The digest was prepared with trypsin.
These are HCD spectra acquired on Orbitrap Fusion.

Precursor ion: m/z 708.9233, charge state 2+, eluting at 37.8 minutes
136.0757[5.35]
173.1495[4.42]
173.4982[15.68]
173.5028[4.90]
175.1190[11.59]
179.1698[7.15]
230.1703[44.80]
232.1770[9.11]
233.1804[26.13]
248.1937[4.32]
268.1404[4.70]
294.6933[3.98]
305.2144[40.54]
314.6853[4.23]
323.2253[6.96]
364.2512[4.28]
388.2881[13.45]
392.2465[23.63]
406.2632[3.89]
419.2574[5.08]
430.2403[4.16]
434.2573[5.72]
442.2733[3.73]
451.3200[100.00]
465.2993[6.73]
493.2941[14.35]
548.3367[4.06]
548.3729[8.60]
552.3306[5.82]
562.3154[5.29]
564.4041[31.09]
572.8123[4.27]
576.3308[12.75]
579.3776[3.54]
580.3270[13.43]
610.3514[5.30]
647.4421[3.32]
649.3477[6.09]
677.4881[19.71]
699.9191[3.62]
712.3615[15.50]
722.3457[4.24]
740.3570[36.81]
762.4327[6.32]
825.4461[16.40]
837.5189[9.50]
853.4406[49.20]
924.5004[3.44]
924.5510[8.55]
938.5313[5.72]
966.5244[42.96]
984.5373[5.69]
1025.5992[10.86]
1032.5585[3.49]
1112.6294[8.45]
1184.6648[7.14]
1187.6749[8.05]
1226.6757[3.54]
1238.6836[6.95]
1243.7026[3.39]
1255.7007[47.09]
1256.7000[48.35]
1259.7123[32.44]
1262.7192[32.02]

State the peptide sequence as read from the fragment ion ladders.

For precursor m/z 708.9233 and charge 2+: neutral mass 1415.832 Da.

From the C-terminus, the y series, with water plus one proton (19.018) as its origin:
y1 451.3200: +432.3022 = K(+304.21)
y2 564.4041: +113.0841 = L/I
y3 677.4881: +113.0840 = L/I
y4 837.5189: +160.0308 = C(+57.02)
y5 924.5510: +87.0321 = S
y6 1025.5992: +101.0482 = T
Step from the last y ion to MH+: 391.24 = S with the terminal +304.21

b fragments, read from the N-terminus, starting with one proton (1.007):
b1 392.2465: +391.2392 = S with the terminal +304.21
b2 493.2941: +101.0476 = T
b3 580.3270: +87.0329 = S
b4 740.3570: +160.0300 = C(+57.02)
b5 853.4406: +113.0836 = L/I
b6 966.5244: +113.0838 = L/I
Remaining mass between the last b ion and MH+ - H2O: 432.30 = K(+304.21)

The matching peptide is [+304.2071]-STSC[+57.0215]LLK[+304.2071]; 1415.830 Da is its calculated mass. Telling L from I takes more than these masses.

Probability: 99%
Labelled peaks: [(451.3200, "y1"), (564.4041, "y2"), (677.4881, "y3"), (837.5189, "y4"), (924.5510, "y5"), (1025.5992, "y6"), (392.2465, "b1"), (493.2941, "b2"), (580.3270, "b3"), (740.3570, "b4"), (853.4406, "b5"), (966.5244, "b6"), (562.3154, "b3-18"), (722.3457, "b4-18"), (364.2512, "a1"), (465.2993, "a2"), (552.3306, "a3"), (712.3615, "a4"), (825.4461, "a5"), (938.5313, "a6"), (699.9191, "precursor-18^2+"), (305.2144, "cleaved tag")]